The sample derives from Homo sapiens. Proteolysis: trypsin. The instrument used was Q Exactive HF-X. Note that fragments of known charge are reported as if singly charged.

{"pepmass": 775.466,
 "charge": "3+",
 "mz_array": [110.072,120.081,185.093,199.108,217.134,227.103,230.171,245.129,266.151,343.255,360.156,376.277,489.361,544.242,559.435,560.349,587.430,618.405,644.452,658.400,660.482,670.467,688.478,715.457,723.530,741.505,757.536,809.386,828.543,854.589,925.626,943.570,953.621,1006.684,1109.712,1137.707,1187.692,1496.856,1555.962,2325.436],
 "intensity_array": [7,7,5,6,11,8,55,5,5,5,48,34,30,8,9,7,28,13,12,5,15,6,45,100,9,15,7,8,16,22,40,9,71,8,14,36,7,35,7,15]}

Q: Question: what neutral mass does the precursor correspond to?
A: Result 2323.376 Da; calc: (m/z − 1.00728) × 3.

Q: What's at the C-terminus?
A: Lysine (K).

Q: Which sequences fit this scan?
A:
  (tmt)-K(tmt)TPPAPSPFDLPELK(tmt) | 0.99

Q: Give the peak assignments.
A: 120.08 imm F | 185.09 internal PS | 199.11 internal TP | 217.13 internal PF-CO | 227.10 internal PE | 230.17 intact tag | 245.13 internal PF | 266.15 internal PPA | 360.16 internal PFD | 376.28 y1 | 489.36 y2 | 544.24 internal PSPFD | 559.44 a1 | 560.35 b7-H2O^2 | 587.43 b1 | 618.41 y3 | 660.48 a2 | 670.47 b2-H2O | 688.48 b2 | 715.46 y4 | 757.54 a3 | 828.54 y5 | 925.63 a5 | 943.57 y6 | 953.62 b5 | 1109.71 a7 | 1137.71 b7 | 1187.69 y8 | 1496.86 b10